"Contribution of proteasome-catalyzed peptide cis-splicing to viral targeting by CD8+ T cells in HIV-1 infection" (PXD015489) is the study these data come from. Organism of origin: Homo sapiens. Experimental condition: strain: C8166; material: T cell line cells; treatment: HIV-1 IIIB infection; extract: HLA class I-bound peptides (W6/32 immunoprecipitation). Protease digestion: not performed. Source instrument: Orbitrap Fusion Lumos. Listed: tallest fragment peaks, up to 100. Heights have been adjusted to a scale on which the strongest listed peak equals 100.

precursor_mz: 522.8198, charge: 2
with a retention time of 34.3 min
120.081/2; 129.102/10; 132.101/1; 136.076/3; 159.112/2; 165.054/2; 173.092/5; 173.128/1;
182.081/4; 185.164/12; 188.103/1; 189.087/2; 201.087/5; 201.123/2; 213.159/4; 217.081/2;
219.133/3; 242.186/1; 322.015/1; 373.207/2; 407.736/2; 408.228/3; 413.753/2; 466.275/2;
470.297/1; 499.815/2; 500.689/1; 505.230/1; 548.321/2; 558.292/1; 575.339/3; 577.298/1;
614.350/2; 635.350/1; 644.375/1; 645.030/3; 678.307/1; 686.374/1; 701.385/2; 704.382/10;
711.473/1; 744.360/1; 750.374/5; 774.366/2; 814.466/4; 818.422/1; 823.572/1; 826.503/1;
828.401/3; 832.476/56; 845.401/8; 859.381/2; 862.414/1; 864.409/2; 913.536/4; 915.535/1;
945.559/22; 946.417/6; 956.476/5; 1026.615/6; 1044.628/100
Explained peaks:
- 1044.628: precursor
- 832.476: y7
- 945.559: y8
- 185.164: a2
- 704.382: y6
- 213.159: b2
- 913.536: b8
- 814.466: y7-H2O
- 219.133: y2
- 408.228: y7-NH3²⁺
- 575.339: y5
- 413.753: b7²⁺
- 201.123: y2-H2O
- 407.736: y7-H2O²⁺
- 826.503: b7
- 711.473: b6
- 132.101: y1
- 470.297: b4
- 686.374: y6-H2O
Candidate: VLKEKLDSL, near certain, 99%
Modified residues: none
Formula: C47H85N11O15
Mass error: +2.3 ppm
Bond coverage: 7 of 8
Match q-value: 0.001
Order not shown by the fragments: K5-L6